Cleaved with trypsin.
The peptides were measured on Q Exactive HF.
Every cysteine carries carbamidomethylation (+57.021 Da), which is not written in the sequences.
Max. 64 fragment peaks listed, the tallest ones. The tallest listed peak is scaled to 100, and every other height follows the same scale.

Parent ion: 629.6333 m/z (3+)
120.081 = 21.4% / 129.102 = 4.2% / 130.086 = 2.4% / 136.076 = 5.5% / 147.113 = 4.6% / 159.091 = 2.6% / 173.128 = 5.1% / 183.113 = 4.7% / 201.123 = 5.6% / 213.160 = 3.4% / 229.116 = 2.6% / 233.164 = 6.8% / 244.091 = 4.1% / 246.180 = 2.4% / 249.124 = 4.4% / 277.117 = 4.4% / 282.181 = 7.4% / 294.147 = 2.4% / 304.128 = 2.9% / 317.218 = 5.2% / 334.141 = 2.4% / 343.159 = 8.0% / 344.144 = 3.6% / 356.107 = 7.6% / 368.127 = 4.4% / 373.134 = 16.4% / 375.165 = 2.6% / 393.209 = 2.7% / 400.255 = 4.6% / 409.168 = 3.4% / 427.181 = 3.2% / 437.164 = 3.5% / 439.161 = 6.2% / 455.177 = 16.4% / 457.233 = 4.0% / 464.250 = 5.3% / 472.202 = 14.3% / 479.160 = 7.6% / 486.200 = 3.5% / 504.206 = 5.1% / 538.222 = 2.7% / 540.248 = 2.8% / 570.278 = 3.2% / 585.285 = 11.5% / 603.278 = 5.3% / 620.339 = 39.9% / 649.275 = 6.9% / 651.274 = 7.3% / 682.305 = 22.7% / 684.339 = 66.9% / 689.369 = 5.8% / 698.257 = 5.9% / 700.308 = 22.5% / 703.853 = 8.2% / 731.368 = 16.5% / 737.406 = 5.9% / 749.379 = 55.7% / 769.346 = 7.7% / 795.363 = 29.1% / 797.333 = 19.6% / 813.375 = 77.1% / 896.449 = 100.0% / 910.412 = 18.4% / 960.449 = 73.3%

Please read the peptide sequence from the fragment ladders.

The 3+ precursor at m/z 629.6333 corresponds to a neutral mass of 1885.878 Da.

y fragments, read from the C-terminus, starting with one water and one proton (19.018):
y1 147.113: +128.095 = K
y2 246.180: +99.067 = V
y3 317.218: +71.038 = A
y4 464.250: +147.032 = M(+15.99)
y6 684.339: +220.089 = a gap that may be G + Y (this step gives no order)
y7 813.375: +129.036 = E
y8 960.449: +147.074 = F
Gap between the last y ion and the whole peptide (MH+): 926.44 = unidentified residues

The b series goes from the N-terminus, and its starting value is a proton (1.007):
b2 244.091: +243.084 = a gap that may be D + Q, or E + N, or G + W (this step gives no order)
b3 373.134: +129.043 = E
b4 472.202: +99.068 = V
b5 585.285: +113.083 = L/I
b6 700.308: +115.023 = D

Between the cleavages of b 700.308 and y 960.449, by the precursor mass: 227.14 = a gap that may be A + R, or L/I + N, or Q + V (this step gives no order)

These singly charged ions give only part of the sequence: (243.084 Da)EVLD(227.14 Da)FE(220.089 Da)M[Oxidation]AVK. L = Leu or Ile.

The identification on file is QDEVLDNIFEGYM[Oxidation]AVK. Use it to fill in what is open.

243.084 = QD (calculated 243.086)
227.14 = NI (calculated 227.127)
220.089 = GY (calculated 220.085)
Whole peptide: calculated 1885.877 Da, measured 1885.878.

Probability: 99%
Assigned peaks:
ion	m/z
y1	147.113
y2	246.180
y3	317.218
y4	464.250
y6	684.339
y7	813.375
y8	960.449
b2	244.091
b3	373.134
b4	472.202
b5	585.285
b6	700.308
y1-H2O	129.102
y1-NH3	130.086
y4-CH4SO	400.255
y6-CH4SO	620.339
y7-CH4SO	749.379
y7-H2O	795.363
y8-CH4SO	896.449
b3-NH3	356.107
b4-NH3	455.177
b6-H2O	682.305
b7-NH3	797.333
b8-NH3	910.412
internal-EV-CO	201.123
internal-VL	213.160
internal-EV	229.116
internal-FE-CO	249.124
internal-FE	277.117
internal-FEG	334.141
internal-LDN	343.159
internal-DEV	344.144
internal-GYM[Oxidation]	368.127
internal-GYM[Oxidation]A	439.161
immonium F	120.081
immonium Y	136.076